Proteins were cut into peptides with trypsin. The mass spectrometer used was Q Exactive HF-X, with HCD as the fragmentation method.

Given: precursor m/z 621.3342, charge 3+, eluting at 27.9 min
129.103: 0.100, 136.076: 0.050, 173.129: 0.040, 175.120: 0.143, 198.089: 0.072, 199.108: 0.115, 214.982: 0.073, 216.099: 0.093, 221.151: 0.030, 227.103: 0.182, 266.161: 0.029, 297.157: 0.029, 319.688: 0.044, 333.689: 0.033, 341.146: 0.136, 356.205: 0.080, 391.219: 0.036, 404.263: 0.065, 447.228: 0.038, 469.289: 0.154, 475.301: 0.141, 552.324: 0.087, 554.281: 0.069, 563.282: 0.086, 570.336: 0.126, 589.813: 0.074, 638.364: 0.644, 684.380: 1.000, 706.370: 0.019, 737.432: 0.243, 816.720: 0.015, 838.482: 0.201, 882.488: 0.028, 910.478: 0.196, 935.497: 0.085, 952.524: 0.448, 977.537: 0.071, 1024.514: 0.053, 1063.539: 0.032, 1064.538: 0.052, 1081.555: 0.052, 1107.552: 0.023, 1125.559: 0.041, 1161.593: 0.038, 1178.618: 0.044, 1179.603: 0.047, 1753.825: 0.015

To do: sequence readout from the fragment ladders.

The neutral mass of the precursor (m/z 621.3342, 3+) is 1860.981 Da.

y fragments, read from the C-terminus, starting with one water and one proton (19.018):
y1 175.120: +156.102 = R
y3 404.263: +229.143 = possibly K + T
y4 475.301: +71.038 = A
y5 638.364: +163.063 = Y
y6 737.432: +99.068 = V
y7 838.482: +101.050 = T
y8 952.524: +114.042 = N
y9 1081.555: +129.031 = E
y10 1178.618: +97.063 = P
Step from the final y ion to the whole peptide (MH+): 683.37 = an unread stretch

Here is the b series, read from the N-terminus and starting from a proton (1.007):
b? 356.205: +355.198 = an unread stretch
b? 469.289: +113.084 = L/I
b? 570.336: +101.047 = T
b? 684.380: +114.044 = N
b? 910.478: +226.098 = possibly E + P
b? 1024.514: +114.036 = N
b? 1125.559: +101.045 = T

These singly charged ions give only part of the sequence: [gap 355.198]LTNPENTVYA[gap 229.143]R. L is written for L/I.

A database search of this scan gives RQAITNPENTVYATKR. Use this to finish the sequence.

Gap 355.198 -> RQA (355.197)
Gap 229.143 -> TK (229.143)
Peptide mass: 1860.981 Da (calculated).

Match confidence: confident
Peak assignments: y1 +R = 175.120; y3 +TK = 404.263; y4 +A = 475.301; y5 +Y = 638.364; y5^2 = 319.688; y6 +V = 737.432; y7 +T = 838.482; y8 +N = 952.524; y9 +E = 1081.555; y10 +P = 1178.618; y10^2 = 589.813; b3 +RQA = 356.205; b4 +I = 469.289; b5 +T = 570.336; b6 +N = 684.380; b7^2 +P = 391.219; b8 +E = 910.478; b9 +N = 1024.514; b10 +T = 1125.559; b10^2 = 563.282; y8-NH3 = 935.497; y9-NH3 = 1064.538; y10-NH3 = 1161.593; b5-H2O = 552.324; b6-H2O^2 = 333.689; b8-NH3^2 = 447.228; b10-H2O = 1107.552; b10-H2O^2 = 554.281; int TN-H2O = 198.089; int PE-CO = 199.108; int TN = 216.099; int PE = 227.103; int NPE = 341.146; immonium Y = 136.076